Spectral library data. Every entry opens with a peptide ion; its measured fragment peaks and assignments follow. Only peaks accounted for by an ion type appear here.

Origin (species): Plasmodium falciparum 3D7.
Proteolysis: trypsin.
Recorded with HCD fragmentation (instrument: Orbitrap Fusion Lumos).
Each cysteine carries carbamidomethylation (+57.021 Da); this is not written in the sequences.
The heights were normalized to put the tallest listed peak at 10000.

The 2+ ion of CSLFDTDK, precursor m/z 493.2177
	120.0808	10000 <imm F>
	129.1022	2076 <y1-H2O>
	130.0864	1632 <y1-NH3>
	133.0432	5415 <a1>
	147.1129	2729 <y1>
	173.1284	788 <internal SL-CO>
	201.1243	880 <internal SL>
	217.0816	540 <internal DT>
	220.0755	5283 <a2>
	230.0594	1683 <b2-H2O>
	233.1658	595 <internal LF-CO>
	235.1074	599 <internal FD-CO>
	244.1313	536 <y2-H2O>
	248.0703	3325 <b2>
	261.1604	434 <internal LF>
	262.1392	2411 <y2>
	263.1032	853 <internal FD>
	343.1434	1722 <b3-H2O>
	361.1538	981 <b3>
	363.1878	3506 <y3>
	376.1868	585 <internal LFD>
	460.2060	681 <y4-H2O>
	478.2159	3357 <y4>
	484.2139	515 <p-H2O 2+>
	607.2773	743 <y5-H2O>
	625.2834	6470 <y5>
	738.3668	4077 <y6>
	807.3884	555 <y7-H2O>
	825.4008	3223 <y7>
Probability correct: 99%

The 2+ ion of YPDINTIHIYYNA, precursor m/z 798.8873
	110.0714	3848 <imm H>
	136.0758	10000 <imm Y>
	185.0922	644 <internal PD-CO>
	187.0715	1266 <y2-NH3>
	204.0979	2362 <y2>
	213.0872	3159 <internal PD>
	223.1554	671 <internal IH-CO>
	233.1285	1633 <a2>
	249.1603	377 <internal IY-CO>
	251.1502	928 <internal IH>
	261.1237	811 <b2>
	277.1543	431 <internal IY>
	278.1137	1202 <internal YN>
	299.1395	1094 <internal YY-CO>
	326.1710	918 <internal PDI>
	327.1337	638 <internal YY>
	350.1345	534 <y3-NH3>
	352.1978	338 <internal TIH>
	367.1612	776 <y3>
	376.1508	2145 <b3>
	414.2120	563 <internal HIY>
	440.2148	678 <internal IYY>
	444.2073	353 <internal DINT>
	461.2400	833 <a4>
	466.2409	964 <internal NTIH>
	477.7376	6016 <b8 2+>
	489.2374	483 <b4>
	534.2802	2482 <b9 2+>
	541.2631	481 <internal PDINT>
	615.8120	796 <b10 2+>
	654.3467	641 <internal PDINTI>
	686.3134	350 <b6-H2O>
	704.3265	555 <b6>
	780.3660	861 <y6>
	789.4175	518 <a7>
	817.4081	1407 <b7>
	926.4725	699 <a8>
	954.4685	2393 <b8>
	1067.5514	1396 <b9>
	1230.6110	851 <b10>
	1336.6536	502 <y11>
Probability correct: 95%

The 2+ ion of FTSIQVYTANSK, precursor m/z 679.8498
	101.0710	1796 <imm Q>
	120.0808	10000 <imm F>
	129.1022	970 <y1-H2O>
	136.0757	1036 <imm Y>
	147.1131	1317 <y1>
	173.1286	3657 <internal SI-CO>
	183.1128	512 <internal SI-H2O>
	200.1397	881 <internal QV-CO>
	201.1234	1178 <internal SI>
	202.0827	372 <internal NS>
	221.1286	7354 <a2>
	228.1345	1406 <internal QV>
	231.1129	4631 <b2-H2O>
	234.1452	1581 <y2>
	242.1502	1203 <internal IQ>
	249.1237	3569 <b2>
	318.1451	8643 <b3-H2O>
	329.1821	2191 <internal SIQ>
	331.1608	867 <y3-NH3>
	336.1564	1200 <b3>
	341.2210	399 <internal IQV>
	348.1878	2637 <y3>
	391.1998	432 <internal QVY>
	402.1997	419 <y4-NH3>
	419.2256	3296 <y4>
	428.2514	790 <internal SIQV>
	430.2308	441 <internal TSIQ>
	431.2295	1046 <b4-H2O>
	446.7294	1036 <y8-H2O 2+>
	450.1976	375 <internal YTAN>
	503.2463	395 <y5-NH3>
	520.2728	4551 <y5>
	665.3228	469 <y6-H2O>
	666.3119	464 <y6-NH3>
	683.3360	7607 <y6>
	782.4041	5366 <y7>
	892.4547	1063 <y8-H2O>
	893.4376	2900 <y8-NH3>
	910.4637	5762 <y8>
	1023.5457	1315 <y9>
	1093.5546	535 <y10-NH3>
	1110.5796	3271 <y10>
	1211.6255	665 <y11>
Probability correct: 99%

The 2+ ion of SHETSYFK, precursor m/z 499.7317
	110.0712	2349 <imm H>
	120.0808	7876 <imm F>
	129.1022	4324 <y1-H2O>
	130.0862	3628 <y1-NH3>
	136.0757	3943 <imm Y>
	147.1129	5283 <y1>
	197.1033	3208 <a2>
	207.0879	533 <b2-H2O>
	225.0982	10000 <b2>
	267.1090	854 <internal HE>
	276.1707	590 <y2-H2O>
	294.1815	3125 <y2>
	300.1188	973 <internal ETS-H2O>
	318.1299	474 <internal ETS>
	336.1308	273 <b3-H2O>
	354.1409	2441 <b3>
	368.1564	244 <internal HET>
	437.1804	368 <b4-H2O>
	455.1887	1318 <b4>
	456.2169	2722 <y7 2+>
	481.1894	291 <internal ETSY>
	524.2099	2114 <b5-H2O>
	542.2202	1749 <b5>
	544.2756	826 <y4>
	645.3229	1357 <y5>
	687.2734	1770 <b6-H2O>
	705.2835	649 <b6>
	756.3508	1071 <y6-H2O>
	774.3659	3457 <y6>
Probability correct: 99%

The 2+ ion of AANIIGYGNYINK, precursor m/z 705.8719
	115.0866	778 <a2>
	129.1024	417 <y1-H2O>
	136.0757	749 <imm Y>
	143.0816	2036 <b2>
	147.1129	347 <y1>
	186.0877	851 <internal AN>
	193.0970	203 <internal GY-CO>
	200.1396	2605 <internal NI-CO>
	221.0910	201 <internal GY>
	228.1343	1228 <internal NI>
	229.1285	247 <a3>
	244.1276	235 <y2-NH3>
	257.1247	10000 <b3>
	261.1559	2159 <y2>
	278.1151	296 <internal NY>
	299.1708	542 <internal ANI>
	335.1354	1016 <internal YGN>
	342.2136	3574 <a4>
	370.2087	2693 <b4>
	374.2400	1036 <y3>
	391.1974	280 <internal NYI>
	392.1537	421 <internal GYGN>
	448.2194	282 <internal GNYI>
	455.2972	233 <a5>
	483.2905	231 <b5>
	498.1958	309 <internal YGNY>
	537.3033	697 <y4>
	708.3696	1296 <y6>
	871.4277	936 <y7>
	911.4211	554 <y8-NH3>
	928.4532	5112 <y8>
	1024.5112	270 <y9-NH3>
	1041.5377	3835 <y9>
	1154.6177	292 <y10>
Probability correct: 99%

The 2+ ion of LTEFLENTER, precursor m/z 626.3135
	102.0551	1691 <imm E>
	120.0808	1658 <imm F>
	158.0930	194 <y1-NH3>
	175.1193	2175 <y1>
	187.1443	6191 <a2>
	197.1287	5884 <b2-H2O>
	203.1031	1941 <internal TE-CO>
	213.0869	862 <internal TE-H2O>
	215.1393	3452 <b2>
	231.0984	2625 <internal TE>
	233.1653	792 <internal FL-CO>
	243.1347	435 <internal LE>
	249.1238	1440 <internal EF-CO>
	259.1084	202 <internal EF-H2O>
	261.1603	531 <internal FL>
	277.1186	1118 <internal EF>
	287.1354	206 <y2-NH3>
	304.1621	506 <y2>
	326.1713	3210 <b3-H2O>
	344.1810	1148 <b3>
	372.1923	416 <y6-H2O 2+>
	378.1658	1195 <internal TEF>
	381.1922	327 <y6 2+>
	388.1831	242 <y3-NH3>
	390.2025	386 <internal EFL>
	405.2098	897 <y3>
	454.7249	265 <y7 2+>
	463.2554	547 <a4>
	473.2396	198 <b4-H2O>
	491.2518	498 <b4>
	502.2238	908 <y4-NH3>
	519.2525	3931 <y4>
	560.7652	182 <y9-H2O 2+>
	630.2846	941 <y5-H2O>
	631.2683	493 <y5-NH3>
	648.2952	7856 <y5>
	744.3547	321 <y6-NH3>
	761.3787	8110 <y6>
	908.4470	10000 <y7>
	1019.4820	1216 <y8-H2O>
	1037.4911	8613 <y8>
	1120.5277	442 <y9-H2O>
	1138.5381	3914 <y9>
Probability correct: 99%